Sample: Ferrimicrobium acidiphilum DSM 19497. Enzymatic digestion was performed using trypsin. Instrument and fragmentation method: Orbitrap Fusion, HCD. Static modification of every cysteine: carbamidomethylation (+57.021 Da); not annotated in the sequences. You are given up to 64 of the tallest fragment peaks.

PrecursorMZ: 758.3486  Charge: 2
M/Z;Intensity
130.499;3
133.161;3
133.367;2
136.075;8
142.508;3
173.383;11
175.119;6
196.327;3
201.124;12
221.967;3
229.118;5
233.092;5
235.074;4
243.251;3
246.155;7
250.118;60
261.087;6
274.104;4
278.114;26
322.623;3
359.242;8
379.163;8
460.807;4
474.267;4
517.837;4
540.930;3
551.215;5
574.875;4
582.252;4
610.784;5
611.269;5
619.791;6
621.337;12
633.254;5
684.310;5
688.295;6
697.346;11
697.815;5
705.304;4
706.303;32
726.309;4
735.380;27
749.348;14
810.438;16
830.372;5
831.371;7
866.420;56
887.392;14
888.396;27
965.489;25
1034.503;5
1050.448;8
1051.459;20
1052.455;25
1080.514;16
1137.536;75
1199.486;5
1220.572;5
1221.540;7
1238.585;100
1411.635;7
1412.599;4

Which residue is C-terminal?
R (arginine).

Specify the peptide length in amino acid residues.
Residues: 13.

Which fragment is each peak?
175.119 -> y(1), 246.155 -> y(2), 359.242 -> y(3), 474.267 -> y(4), 621.337 -> y(5), 735.380 -> y(6), 866.420 -> y(7), 965.489 -> y(8), 1080.514 -> y(9), 1137.536 -> y(10), 1238.585 -> y(11), 619.791 -> y(11)²⁺, 278.114 -> b(2), 379.163 -> b(3), 551.215 -> b(5), 1220.572 -> y(11)-H2O, 610.784 -> y(11)-H2O²⁺, 261.087 -> b(2)-NH3, 633.254 -> b(6)-NH3, 250.118 -> a(2), 749.348 -> prec-H2O²⁺, 201.124 -> DI-CO internal, 229.118 -> DI internal, 274.104 -> TGD internal, 136.075 -> Y immonium

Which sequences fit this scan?
NYTGDVMNFDIAR [0.99]

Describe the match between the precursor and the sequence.
The deviation from the calculated m/z of 758.3485 is +0.2 ppm.